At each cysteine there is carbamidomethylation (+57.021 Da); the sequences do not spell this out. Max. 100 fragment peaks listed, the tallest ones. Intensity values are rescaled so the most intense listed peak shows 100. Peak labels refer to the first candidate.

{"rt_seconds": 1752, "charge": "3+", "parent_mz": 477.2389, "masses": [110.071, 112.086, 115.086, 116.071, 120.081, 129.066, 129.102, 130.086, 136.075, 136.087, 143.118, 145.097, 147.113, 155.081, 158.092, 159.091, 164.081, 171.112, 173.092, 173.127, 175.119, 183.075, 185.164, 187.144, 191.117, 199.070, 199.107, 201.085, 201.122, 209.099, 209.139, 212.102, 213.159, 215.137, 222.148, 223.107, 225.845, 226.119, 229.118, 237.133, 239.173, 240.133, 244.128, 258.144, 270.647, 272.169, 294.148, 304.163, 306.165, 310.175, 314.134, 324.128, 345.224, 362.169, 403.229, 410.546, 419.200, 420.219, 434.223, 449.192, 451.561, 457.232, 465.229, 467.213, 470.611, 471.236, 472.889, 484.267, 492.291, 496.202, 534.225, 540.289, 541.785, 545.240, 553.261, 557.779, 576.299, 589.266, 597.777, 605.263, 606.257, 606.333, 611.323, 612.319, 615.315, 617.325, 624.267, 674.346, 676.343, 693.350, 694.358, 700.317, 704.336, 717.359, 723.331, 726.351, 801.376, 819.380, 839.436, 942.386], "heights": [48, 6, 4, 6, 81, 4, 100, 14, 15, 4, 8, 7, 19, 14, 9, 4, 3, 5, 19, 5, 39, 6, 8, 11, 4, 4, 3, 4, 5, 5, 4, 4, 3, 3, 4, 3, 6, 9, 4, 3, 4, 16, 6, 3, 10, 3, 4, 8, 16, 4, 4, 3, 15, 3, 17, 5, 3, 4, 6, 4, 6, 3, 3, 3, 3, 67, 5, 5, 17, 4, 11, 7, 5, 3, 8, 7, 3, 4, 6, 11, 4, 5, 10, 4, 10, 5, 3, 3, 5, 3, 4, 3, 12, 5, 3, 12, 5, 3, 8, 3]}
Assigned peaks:
175.119,y1 +R
304.163,y2 +E
403.229,y3 +V
540.289,y4 +H
270.647,y4++
611.323,y5 +A
306.165,y5++
726.351,y6 +D
839.436,y7 +L
420.219,y7++
484.267,y8++ +K
541.785,y9++ +D
615.315,y10++ +F
410.546,y10+++
434.223,y11+++ +A
201.085,b2 +EA
819.380,b7
158.092,y1-NH3
183.075,b2-H2O
801.376,b7-H2O
173.092,a2
471.236,precursor-H2O+++
201.122,internal LD-CO
209.139,internal HV-CO
229.118,internal LD
237.133,internal HV
244.128,internal DK
324.128,internal DAH
110.071,H immonium
112.086,R-NH3 immonium
120.081,F immonium
Best hit: EAFDKLDAHVER - 0.99
Share of listed intensity explained: 46%; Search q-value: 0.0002; From protein: Peroxisomal ATPase PEX1 (PEX1, O43933); Location: 615-626

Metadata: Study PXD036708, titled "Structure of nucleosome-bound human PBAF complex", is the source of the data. In terms of species, the sample is from Homo sapiens. Recorded for this sample: strain: Expi293F; material: purified recombinant PBAF complex bound to acetylated nucleosome; treatment: DSS cross-linking with ADP-BeF3. Enzyme used for proteolysis: trypsin. Fragmentation: HCD; instrument: Q Exactive.